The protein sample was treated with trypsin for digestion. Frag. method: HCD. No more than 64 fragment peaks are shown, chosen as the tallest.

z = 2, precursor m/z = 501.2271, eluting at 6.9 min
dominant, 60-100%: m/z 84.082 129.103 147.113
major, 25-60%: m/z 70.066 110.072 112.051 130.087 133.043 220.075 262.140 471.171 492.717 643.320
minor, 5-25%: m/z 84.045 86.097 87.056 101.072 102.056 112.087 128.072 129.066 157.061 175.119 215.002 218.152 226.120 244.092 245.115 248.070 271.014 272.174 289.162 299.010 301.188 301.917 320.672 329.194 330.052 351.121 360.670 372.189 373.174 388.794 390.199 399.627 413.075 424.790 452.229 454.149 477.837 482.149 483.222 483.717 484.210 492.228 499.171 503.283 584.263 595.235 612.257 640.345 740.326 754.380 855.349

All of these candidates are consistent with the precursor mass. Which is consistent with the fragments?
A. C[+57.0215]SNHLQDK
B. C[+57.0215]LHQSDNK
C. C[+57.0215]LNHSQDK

Answer: A, C[+57.0215]SNHLQDK. Matched b and y ions: 12 for A, 2 for B and 6 for C.

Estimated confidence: near certain
Peak labels: 84.05 immonium Q-NH3, 84.08 immonium K-NH3, 86.10 immonium L/I, 87.06 immonium N, 101.07 immonium Q, 110.07 immonium H, 129.10 y1-H2O, 130.09 y1-NH3, 133.04 a1, 147.11 y1, 220.08 a2, 244.09 int QD, 245.12 y2-NH3, 248.07 b2, 262.14 y2, 320.67 y5^2+, 372.19 y3-H2O, 373.17 y3-NH3, 390.20 y3, 452.23 int SNHL, 482.15 b4-NH3, 492.23 precursor-H2O^2+, 492.72 precursor-NH3^2+, 499.17 b4, 503.28 y4, 584.26 a5, 595.24 b5-NH3, 612.26 b5, 640.35 y5, 740.33 b6, 754.38 y6, 855.35 b7